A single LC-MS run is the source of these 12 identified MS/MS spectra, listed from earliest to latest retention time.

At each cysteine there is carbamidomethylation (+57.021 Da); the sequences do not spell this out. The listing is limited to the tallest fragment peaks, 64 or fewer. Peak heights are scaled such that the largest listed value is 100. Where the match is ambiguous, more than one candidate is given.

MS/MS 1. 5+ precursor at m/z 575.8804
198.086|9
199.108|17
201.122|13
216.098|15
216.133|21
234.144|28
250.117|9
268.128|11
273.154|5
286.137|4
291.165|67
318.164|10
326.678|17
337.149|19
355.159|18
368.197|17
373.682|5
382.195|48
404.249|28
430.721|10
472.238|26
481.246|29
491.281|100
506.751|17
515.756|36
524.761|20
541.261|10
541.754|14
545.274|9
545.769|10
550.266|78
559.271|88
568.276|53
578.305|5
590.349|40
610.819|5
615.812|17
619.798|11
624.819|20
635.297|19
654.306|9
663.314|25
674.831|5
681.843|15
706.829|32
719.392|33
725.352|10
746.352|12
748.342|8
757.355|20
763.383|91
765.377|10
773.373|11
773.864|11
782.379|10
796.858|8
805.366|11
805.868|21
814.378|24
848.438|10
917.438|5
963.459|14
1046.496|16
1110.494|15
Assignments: 234.14 is y(2); 291.17 is y(3); 404.25 is y(4); 491.28 is y(5); 590.35 is y(6); 719.39 is y(7); 848.44 is y(8); 963.46 is y(9); 1110.49 is y(10); 619.80 is y(11)²⁺; 663.31 is y(12)²⁺; 706.83 is y(13)²⁺; 757.36 is y(14)²⁺; 814.38 is y(15)²⁺; 578.31 is b(5); 318.16 is b(6)²⁺; 763.38 is b(7); 382.20 is b(7)²⁺; 430.72 is b(8)²⁺; 481.25 is b(9)²⁺; 524.76 is b(10)²⁺; 568.28 is b(11)²⁺; 624.82 is b(12)²⁺; 681.84 is b(13)²⁺; 216.13 is y(2)-H2O; 273.15 is y(3)-H2O; 1046.50 is y(10)-CH4SO; 654.31 is y(12)-H2O²⁺; 674.83 is y(13)-CH4SO²⁺; 725.35 is y(14)-CH4SO²⁺; 748.34 is y(14)-H2O²⁺; 782.38 is y(15)-CH4SO²⁺; 805.37 is y(15)-H2O²⁺; 805.87 is y(15)-NH3²⁺; 746.35 is b(7)-NH3; 373.68 is b(7)-NH3²⁺; 472.24 is b(9)-H2O²⁺; 515.76 is b(10)-H2O²⁺; 559.27 is b(11)-H2O²⁺; 615.81 is b(12)-H2O²⁺; 198.09 is internal QS-H2O; 199.11 is internal PT; 201.12 is internal SI; 216.10 is internal QS; 268.13 is internal PTS-H2O; 286.14 is internal PTS
Candidate sequences:
- KPQSHGQPTSSINTSSKM(+15.99)DEEVSLGSK [0.99]
Mods: oxidation on M18; Monoisotopic mass: 2874.3665 Da; Observed mass: 2874.366 Da

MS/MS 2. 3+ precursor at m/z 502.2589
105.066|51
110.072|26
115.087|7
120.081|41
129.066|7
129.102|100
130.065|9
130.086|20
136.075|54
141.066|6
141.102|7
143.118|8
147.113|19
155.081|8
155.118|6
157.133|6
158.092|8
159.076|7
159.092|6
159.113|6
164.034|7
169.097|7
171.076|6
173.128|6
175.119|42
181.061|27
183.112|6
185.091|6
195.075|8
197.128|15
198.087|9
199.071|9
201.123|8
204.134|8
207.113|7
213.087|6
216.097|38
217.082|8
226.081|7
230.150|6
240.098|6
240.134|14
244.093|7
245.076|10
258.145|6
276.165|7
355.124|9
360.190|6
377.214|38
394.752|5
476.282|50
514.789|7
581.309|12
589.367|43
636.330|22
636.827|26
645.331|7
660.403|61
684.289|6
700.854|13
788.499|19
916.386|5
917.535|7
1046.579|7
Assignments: 175.12 is y(1); 276.17 is y(2); 377.21 is y(3); 476.28 is y(4); 589.37 is y(5); 660.40 is y(6); 788.50 is y(7); 394.75 is y(7)²⁺; 917.54 is y(8); 1046.58 is y(9); 581.31 is y(10)²⁺; 645.33 is y(11)²⁺; 216.10 is b(2); 158.09 is y(1)-NH3; 360.19 is y(3)-NH3; 514.79 is y(9)-H2O²⁺; 636.33 is y(11)-H2O²⁺; 636.83 is y(11)-NH3²⁺; 700.85 is y(12)-NH3²⁺; 198.09 is b(2)-H2O; 199.07 is b(2)-NH3; 173.13 is internal VT-CO; 183.11 is internal VT-H2O; 201.12 is internal VT; 217.08 is internal DE-CO; 230.15 is internal EK-CO; 240.13 is internal EK-H2O; 244.09 is internal QD; 245.08 is internal DE; 258.15 is internal EK
Candidate sequences:
- SQQDEEKALVTTR [0.99]
Mods: none; Monoisotopic mass: 1503.7529 Da; Observed mass: 1503.755 Da

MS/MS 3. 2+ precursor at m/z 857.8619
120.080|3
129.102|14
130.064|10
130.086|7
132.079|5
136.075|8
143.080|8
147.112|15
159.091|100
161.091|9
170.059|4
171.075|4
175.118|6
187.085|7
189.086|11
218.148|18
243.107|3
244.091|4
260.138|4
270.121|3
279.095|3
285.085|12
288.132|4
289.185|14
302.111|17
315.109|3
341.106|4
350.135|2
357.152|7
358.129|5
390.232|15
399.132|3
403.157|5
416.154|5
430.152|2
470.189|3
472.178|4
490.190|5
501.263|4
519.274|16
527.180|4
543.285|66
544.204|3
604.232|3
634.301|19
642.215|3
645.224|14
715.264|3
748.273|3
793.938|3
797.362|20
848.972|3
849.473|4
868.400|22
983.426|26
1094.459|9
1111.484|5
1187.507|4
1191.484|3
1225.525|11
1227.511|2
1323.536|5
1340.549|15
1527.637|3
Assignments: 147.11 is y(1); 218.15 is y(2); 289.19 is y(3); 390.23 is y(4); 519.27 is y(5); 634.30 is y(6); 797.36 is y(7); 868.40 is y(8); 983.43 is y(9); 1111.48 is y(10); 1225.53 is y(11); 1340.55 is y(12); 189.09 is b(2); 490.19 is b(4); 604.23 is b(5); 129.10 is y(1)-H2O; 130.09 is y(1)-NH3; 501.26 is y(5)-H2O; 1094.46 is y(10)-NH3; 1323.54 is y(12)-NH3; 171.08 is b(2)-H2O; 357.15 is b(3)-H2O; 472.18 is b(4)-H2O; 715.26 is b(6)-NH3; 161.09 is a(2); 143.08 is internal AA; 243.11 is internal NQ; 244.09 is internal QD; 260.14 is internal TW-CO; 270.12 is internal TW-H2O; 279.10 is internal YD; 288.13 is internal TW; 302.11 is internal WD; 350.14 is internal DAY; 403.16 is internal TWD; 416.15 is internal WDN; 136.08 is imm. Y; 159.09 is imm. W
Candidate sequences:
- STWDNQDAYDETAAK [0.99]
Mods: none; Monoisotopic mass: 1713.7118 Da; Observed mass: 1713.709 Da

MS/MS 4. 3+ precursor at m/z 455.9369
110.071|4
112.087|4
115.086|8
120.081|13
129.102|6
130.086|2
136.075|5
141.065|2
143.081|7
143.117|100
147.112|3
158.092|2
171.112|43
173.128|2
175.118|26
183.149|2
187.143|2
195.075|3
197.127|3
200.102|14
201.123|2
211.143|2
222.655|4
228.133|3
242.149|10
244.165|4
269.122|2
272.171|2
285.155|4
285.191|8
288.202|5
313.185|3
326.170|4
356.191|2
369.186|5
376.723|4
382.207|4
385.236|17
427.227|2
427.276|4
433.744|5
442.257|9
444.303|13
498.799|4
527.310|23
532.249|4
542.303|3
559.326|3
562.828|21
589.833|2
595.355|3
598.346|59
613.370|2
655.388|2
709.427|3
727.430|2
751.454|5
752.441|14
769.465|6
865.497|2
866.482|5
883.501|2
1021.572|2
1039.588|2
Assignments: 175.12 is y(1); 444.30 is y(3); 222.66 is y(3)²⁺; 559.33 is y(4); 769.47 is y(6); 385.24 is y(6)²⁺; 883.50 is y(7); 442.26 is y(7)²⁺; 498.80 is y(8)²⁺; 527.31 is y(9)²⁺; 562.83 is y(10)²⁺; 598.35 is y(11)²⁺; 171.11 is b(2); 242.15 is b(3); 313.19 is b(4); 158.09 is y(1)-NH3; 427.28 is y(3)-NH3; 542.30 is y(4)-NH3; 655.39 is y(5)-NH3; 751.45 is y(6)-H2O; 752.44 is y(6)-NH3; 376.72 is y(6)-NH3²⁺; 865.50 is y(7)-H2O; 866.48 is y(7)-NH3; 433.74 is y(7)-NH3²⁺; 589.83 is y(11)-NH3²⁺; 143.12 is a(2); 285.19 is a(4); 115.09 is internal AA-CO; 143.08 is internal AA; 183.15 is internal PL-CO; 200.10 is internal AAG; 211.14 is internal PL; 228.13 is internal LN; 285.16 is internal GLN; 326.17 is internal PLD; 356.19 is internal AGLN; 382.21 is internal GLNP; 595.36 is internal PLDLR; 112.09 is imm. R-NH3
Candidate sequences:
- AVAAGLNPLDLRR [0.99]
Mods: none; Monoisotopic mass: 1364.7888 Da; Observed mass: 1364.789 Da

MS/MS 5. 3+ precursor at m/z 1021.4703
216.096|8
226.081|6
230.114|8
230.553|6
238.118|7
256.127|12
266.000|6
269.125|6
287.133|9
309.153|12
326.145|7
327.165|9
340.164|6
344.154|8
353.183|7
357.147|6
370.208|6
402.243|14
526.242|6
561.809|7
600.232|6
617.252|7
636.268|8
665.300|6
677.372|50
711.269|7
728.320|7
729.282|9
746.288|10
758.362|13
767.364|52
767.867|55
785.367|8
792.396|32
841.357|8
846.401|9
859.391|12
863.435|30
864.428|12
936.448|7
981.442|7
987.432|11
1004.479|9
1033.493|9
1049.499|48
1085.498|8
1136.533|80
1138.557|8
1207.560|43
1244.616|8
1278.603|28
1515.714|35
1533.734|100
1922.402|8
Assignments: 402.24 is y(4); 677.37 is y(6); 792.40 is y(7); 863.44 is y(8); 1049.50 is y(10); 1136.53 is y(11); 1207.56 is y(12); 1278.60 is y(13); 1533.73 is y(16); 767.36 is y(16)²⁺; 287.13 is b(3); 617.25 is b(7); 746.29 is b(8); 859.39 is b(9); 987.43 is b(10); 846.40 is y(8)-NH3; 1515.71 is y(16)-H2O; 758.36 is y(16)-H2O²⁺; 269.13 is b(3)-H2O; 357.15 is b(4)-NH3; 600.23 is b(7)-NH3; 841.36 is b(9)-H2O; 216.10 is internal NT; 230.11 is internal TQ; 238.12 is internal PGT-H2O; 256.13 is internal PGT; 309.15 is internal TQP-H2O; 326.15 is internal QNT-H2O; 327.17 is internal TQP; 344.15 is internal QNT; 767.87 is y(16)²⁺ M+1
Candidate sequences:
- NATSDGAELQAQNTQPGTAASGEADQFGAVR [0.90]
Mods: none; Monoisotopic mass: 3061.3973 Da; Observed mass: 3061.389 Da

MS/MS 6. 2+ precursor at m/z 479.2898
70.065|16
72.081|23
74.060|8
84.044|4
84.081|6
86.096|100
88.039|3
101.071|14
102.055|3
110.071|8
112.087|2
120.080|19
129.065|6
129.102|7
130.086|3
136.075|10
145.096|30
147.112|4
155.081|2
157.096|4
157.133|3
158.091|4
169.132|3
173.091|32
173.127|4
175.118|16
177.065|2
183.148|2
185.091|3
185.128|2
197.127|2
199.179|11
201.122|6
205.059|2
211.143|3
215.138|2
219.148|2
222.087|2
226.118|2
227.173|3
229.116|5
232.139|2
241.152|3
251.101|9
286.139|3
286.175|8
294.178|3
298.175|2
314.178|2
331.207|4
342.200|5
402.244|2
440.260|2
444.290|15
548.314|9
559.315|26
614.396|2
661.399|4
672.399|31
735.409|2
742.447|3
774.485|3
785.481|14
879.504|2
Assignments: 175.12 is y(1); 672.40 is y(6); 785.48 is y(7); 173.09 is b(2); 286.18 is b(3); 158.09 is y(1)-NH3; 155.08 is b(2)-H2O; 74.06 is a(1); 145.10 is a(2); 157.13 is internal AL-CO; 185.13 is internal AL; 201.12 is internal LD-CO; 229.12 is internal LD; 72.08 is imm. V; 86.10 is imm. L/I; 88.04 is imm. D; 112.09 is imm. R-NH3
Candidate sequences:
- TALGLVLDR [0.85]
- anything else [0.15]
Mods: none; Monoisotopic mass: 956.5655 Da; Observed mass: 956.565 Da

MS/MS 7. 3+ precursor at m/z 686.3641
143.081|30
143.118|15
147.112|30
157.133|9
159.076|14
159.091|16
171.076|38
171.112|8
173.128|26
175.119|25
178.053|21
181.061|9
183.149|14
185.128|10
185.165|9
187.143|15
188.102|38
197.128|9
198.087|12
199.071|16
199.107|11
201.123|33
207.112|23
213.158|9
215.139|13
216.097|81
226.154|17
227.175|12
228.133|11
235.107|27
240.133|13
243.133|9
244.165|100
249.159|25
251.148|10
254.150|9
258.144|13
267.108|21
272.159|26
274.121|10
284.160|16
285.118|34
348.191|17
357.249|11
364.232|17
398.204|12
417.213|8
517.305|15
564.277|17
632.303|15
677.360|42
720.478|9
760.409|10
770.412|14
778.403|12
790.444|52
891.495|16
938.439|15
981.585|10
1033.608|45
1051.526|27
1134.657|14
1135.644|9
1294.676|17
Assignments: 147.11 is y(1); 244.17 is y(2); 357.25 is y(3); 720.48 is y(6); 1033.61 is y(9); 517.31 is y(9)²⁺; 1134.66 is y(10); 1294.68 is y(11); 216.10 is b(2); 226.15 is y(2)-H2O; 198.09 is b(2)-H2O; 199.07 is b(2)-NH3; 285.12 is b(3)-H2O; 398.20 is b(4)-H2O; 632.30 is b(6)-H2O; 188.10 is a(2); 254.15 is internal SLA-H2O; 272.16 is internal SLA; 348.19 is internal LAY; 364.23 is internal LHL; 564.28 is internal PTDLH; 677.36 is internal PTDLHL
Candidate sequences:
- NTSLAYLCTPTDLHLIPK [0.90]
Mods: only the fixed ones; Monoisotopic mass: 2056.0663 Da; Observed mass: 2056.070 Da

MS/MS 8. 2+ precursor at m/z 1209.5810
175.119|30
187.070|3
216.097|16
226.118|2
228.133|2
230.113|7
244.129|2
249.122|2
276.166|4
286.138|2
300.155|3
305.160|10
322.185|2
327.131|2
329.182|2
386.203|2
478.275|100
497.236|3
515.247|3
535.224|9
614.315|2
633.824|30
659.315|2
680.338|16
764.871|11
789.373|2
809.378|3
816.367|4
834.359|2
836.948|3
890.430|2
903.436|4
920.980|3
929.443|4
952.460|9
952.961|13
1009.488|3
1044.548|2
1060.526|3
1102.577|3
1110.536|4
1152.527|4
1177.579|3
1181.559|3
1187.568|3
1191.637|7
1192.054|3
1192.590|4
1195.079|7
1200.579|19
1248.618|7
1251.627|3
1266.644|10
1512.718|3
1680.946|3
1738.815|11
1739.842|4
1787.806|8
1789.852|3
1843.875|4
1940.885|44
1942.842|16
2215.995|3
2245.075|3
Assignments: 175.12 is y(1); 322.19 is y(2); 478.28 is y(4); 680.34 is y(6); 809.38 is y(7); 1009.49 is y(9); 1110.54 is y(10); 1266.64 is y(11); 633.82 is y(11)²⁺; 764.87 is y(13)²⁺; 952.46 is y(16)²⁺; 216.10 is b(2); 329.18 is b(3); 386.20 is b(4); 515.25 is b(5); 614.32 is b(6); 890.43 is b(8); 1152.53 is b(10); 1738.82 is b(15); 1940.89 is b(17); 305.16 is y(2)-NH3; 1248.62 is y(11)-H2O; 1787.81 is y(15)-NH3; 497.24 is b(5)-H2O; 1200.58 is precursor-H2O²⁺; 187.07 is internal GE; 286.14 is internal GEV; 300.16 is internal LGE; 952.96 is y(16)²⁺ M+1
Candidate sequences:
- SQLGEVFEFDRTSLESDGVFR [0.99]
Mods: none; Monoisotopic mass: 2417.1499 Da; Observed mass: 2417.147 Da

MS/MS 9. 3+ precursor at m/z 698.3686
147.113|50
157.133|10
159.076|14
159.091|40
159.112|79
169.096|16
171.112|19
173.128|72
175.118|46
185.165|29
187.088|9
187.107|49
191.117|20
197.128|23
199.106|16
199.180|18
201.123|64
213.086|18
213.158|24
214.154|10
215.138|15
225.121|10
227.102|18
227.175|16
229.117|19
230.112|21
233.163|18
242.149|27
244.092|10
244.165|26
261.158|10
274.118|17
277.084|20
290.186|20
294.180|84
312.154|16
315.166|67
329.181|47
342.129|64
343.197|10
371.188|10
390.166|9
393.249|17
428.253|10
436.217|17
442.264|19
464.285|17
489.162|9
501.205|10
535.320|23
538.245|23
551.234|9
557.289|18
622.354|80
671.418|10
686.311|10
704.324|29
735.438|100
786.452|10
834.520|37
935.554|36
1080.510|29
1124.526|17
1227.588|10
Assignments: 147.11 is y(1); 294.18 is y(2); 393.25 is y(3); 197.13 is y(3)²⁺; 464.29 is y(4); 535.32 is y(5); 622.35 is y(6); 735.44 is y(7); 935.55 is y(9); 187.11 is b(2); 315.17 is b(3); 428.25 is b(4); 557.29 is b(5); 704.32 is b(6); 169.10 is b(2)-H2O; 686.31 is b(6)-H2O; 159.11 is a(2); 159.08 is internal SA; 171.11 is internal AV; 173.13 is internal TV-CO; 185.17 is internal VI-CO; 199.11 is internal PE-CO; 201.12 is internal TV; 213.16 is internal VI; 214.15 is internal QI-CO; 215.14 is internal LT; 227.10 is internal PE; 229.12 is internal DL; 230.11 is internal SAA; 242.15 is internal QI; 277.08 is internal EM(+15.99); 329.18 is internal SAAV; 342.13 is internal PED; 343.20 is internal ISAA; 371.19 is internal QIE; 390.17 is internal IEM(+15.99); 489.16 is internal M(+15.99)PED
Candidate sequences:
- SVQIEM(+15.99)PEDLTVISAAVFK [0.99]
Mods: oxidation on M6; Monoisotopic mass: 2092.0762 Da; Observed mass: 2092.084 Da

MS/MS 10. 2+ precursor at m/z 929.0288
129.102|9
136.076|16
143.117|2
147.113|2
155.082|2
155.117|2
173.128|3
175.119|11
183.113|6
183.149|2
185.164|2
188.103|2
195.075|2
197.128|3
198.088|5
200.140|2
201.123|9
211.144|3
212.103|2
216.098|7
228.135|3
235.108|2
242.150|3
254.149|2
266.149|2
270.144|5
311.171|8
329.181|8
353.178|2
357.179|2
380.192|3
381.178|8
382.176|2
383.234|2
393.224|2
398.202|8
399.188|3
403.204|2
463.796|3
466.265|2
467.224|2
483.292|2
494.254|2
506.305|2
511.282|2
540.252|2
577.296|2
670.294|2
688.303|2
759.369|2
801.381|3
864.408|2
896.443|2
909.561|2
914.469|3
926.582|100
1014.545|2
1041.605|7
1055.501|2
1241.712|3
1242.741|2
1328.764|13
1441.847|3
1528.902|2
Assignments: 175.12 is y(1); 393.22 is y(3); 506.31 is y(4); 926.58 is y(8); 463.80 is y(8)²⁺; 1041.61 is y(9); 1241.71 is y(11); 1328.76 is y(12); 1441.85 is y(13); 216.10 is b(2); 329.18 is b(3); 909.56 is y(8)-NH3; 198.09 is b(2)-H2O; 311.17 is b(3)-H2O; 398.20 is b(4)-H2O; 399.19 is b(4)-NH3; 511.28 is b(5)-H2O; 188.10 is a(2); 173.13 is internal SL-CO; 183.11 is internal SL-H2O; 183.15 is internal PL-CO; 201.12 is internal SL; 211.14 is internal PL
Candidate sequences:
- QSLSLSSLDPPLLLFAR [0.99]
Mods: none; Monoisotopic mass: 1856.0407 Da; Observed mass: 1856.043 Da

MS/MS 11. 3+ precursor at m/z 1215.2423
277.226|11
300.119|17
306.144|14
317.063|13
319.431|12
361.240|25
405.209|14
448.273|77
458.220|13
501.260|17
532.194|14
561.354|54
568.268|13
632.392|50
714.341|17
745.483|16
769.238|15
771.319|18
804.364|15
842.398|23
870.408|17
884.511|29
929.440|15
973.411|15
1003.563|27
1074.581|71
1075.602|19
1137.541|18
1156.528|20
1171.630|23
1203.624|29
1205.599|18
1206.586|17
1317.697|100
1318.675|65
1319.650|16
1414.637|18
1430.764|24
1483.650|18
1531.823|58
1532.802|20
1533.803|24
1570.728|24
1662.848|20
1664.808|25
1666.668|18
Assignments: 361.24 is y(3); 448.27 is y(4); 561.35 is y(5); 632.39 is y(6); 745.48 is y(7); 1003.56 is y(9); 1074.58 is y(10); 1203.62 is y(11); 1317.70 is y(12); 1430.76 is y(13); 1531.82 is y(14); 1662.85 is y(15); 714.34 is b(9); 842.40 is b(10); 929.44 is b(11); 1414.64 is b(15); 568.27 is b(7)-H2O; 1483.65 is b(16)-H2O; 458.22 is internal TLNE
Candidate sequences:
- AIGAGSEGAQSNLEESYSETMTLNEAEELALSTLK [0.90]
Mods: none; Monoisotopic mass: 3642.7094 Da; Observed mass: 3642.705 Da

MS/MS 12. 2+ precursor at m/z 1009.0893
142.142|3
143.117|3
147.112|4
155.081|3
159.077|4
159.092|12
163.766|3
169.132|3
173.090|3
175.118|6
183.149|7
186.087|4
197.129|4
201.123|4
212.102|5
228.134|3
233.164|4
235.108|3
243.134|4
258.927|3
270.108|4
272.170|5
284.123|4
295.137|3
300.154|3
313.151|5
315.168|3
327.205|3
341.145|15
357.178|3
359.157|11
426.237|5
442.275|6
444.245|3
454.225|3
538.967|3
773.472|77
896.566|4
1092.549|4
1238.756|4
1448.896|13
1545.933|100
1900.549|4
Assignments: 175.12 is y(1); 272.17 is y(2); 442.28 is y(4); 896.57 is y(8); 1238.76 is y(11); 1448.90 is y(13); 1545.93 is y(14); 773.47 is y(14)²⁺; 359.16 is b(4); 270.11 is b(3)-H2O; 341.15 is b(4)-H2O; 454.23 is b(5)-H2O; 159.08 is a(2); 155.08 is internal TA-H2O; 173.09 is internal TA; 243.13 is internal IE
Candidate sequences:
- EGTALPPITQLIELVGIPR [0.90]
Mods: none; Monoisotopic mass: 2016.1619 Da; Observed mass: 2016.164 Da

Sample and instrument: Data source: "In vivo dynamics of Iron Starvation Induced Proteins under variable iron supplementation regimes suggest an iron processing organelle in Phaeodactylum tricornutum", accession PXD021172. This one is from Phaeodactylum tricornutum. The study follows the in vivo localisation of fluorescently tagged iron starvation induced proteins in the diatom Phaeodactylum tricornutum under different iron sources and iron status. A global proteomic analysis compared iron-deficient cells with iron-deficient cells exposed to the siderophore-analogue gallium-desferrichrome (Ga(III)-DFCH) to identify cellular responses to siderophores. Sample conditions: material: cells. Peptides were produced with trypsin as the protease. Data acquired on Q Exactive Plus.